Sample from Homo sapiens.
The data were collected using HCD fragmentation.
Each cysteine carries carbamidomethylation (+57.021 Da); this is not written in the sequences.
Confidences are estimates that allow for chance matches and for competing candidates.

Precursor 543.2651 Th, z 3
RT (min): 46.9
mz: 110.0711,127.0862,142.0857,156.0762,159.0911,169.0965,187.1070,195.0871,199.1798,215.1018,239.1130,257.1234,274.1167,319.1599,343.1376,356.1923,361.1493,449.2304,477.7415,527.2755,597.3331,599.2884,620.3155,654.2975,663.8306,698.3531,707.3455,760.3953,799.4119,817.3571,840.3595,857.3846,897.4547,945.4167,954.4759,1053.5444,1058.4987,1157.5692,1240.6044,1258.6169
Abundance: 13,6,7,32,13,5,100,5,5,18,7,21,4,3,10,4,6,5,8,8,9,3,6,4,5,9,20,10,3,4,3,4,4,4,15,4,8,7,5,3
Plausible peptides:
* DVSSWVGHYGALVTH - confident
PTMs: none
Precursor mass error: -3.4 ppm
Bond coverage: 11 of 14
Observed mass: 1626.773 Da
Order taken from the database: D1-V2, G10-L12
Labelled peaks:
156.08 y1 +H
257.12 y2 +T
356.19 y3 +V
597.33 y6 +GAL
760.40 y7 +Y
897.45 y8 +H
449.23 y8++
954.48 y9 +G
477.74 y9++
1053.54 y10 +V
527.28 y10++
620.32 y11++ +W
663.83 y12++ +S
707.35 y13++ +S
215.10 b2 +DV
239.11 y2-H2O
187.11 a2
195.09 internal-GH
274.12 internal-SW
343.14 internal-SSW-H2O
361.15 internal-SSW
110.07 imm H
159.09 imm W